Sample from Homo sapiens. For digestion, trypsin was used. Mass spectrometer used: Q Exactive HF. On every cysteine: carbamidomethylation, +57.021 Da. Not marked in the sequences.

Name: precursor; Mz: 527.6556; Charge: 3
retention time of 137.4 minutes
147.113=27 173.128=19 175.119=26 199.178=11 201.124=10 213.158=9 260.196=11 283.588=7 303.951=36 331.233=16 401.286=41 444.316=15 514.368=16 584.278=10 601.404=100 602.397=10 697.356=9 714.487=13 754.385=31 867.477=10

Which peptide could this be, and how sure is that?
FEHIGIGLLSLLLR
Probability: 99%

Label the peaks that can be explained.
* 173.128 = LS-CO internal
* 175.119 = y1
* 201.124 = LS internal
* 401.286 = y3
* 514.368 = y4
* 584.278 = b5
* 601.404 = y5
* 697.356 = b6
* 714.487 = y6
* 754.385 = b7
* 867.477 = b8

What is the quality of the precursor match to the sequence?
Taking 527.6556 as the calculated m/z, the error equals 0.0 ppm.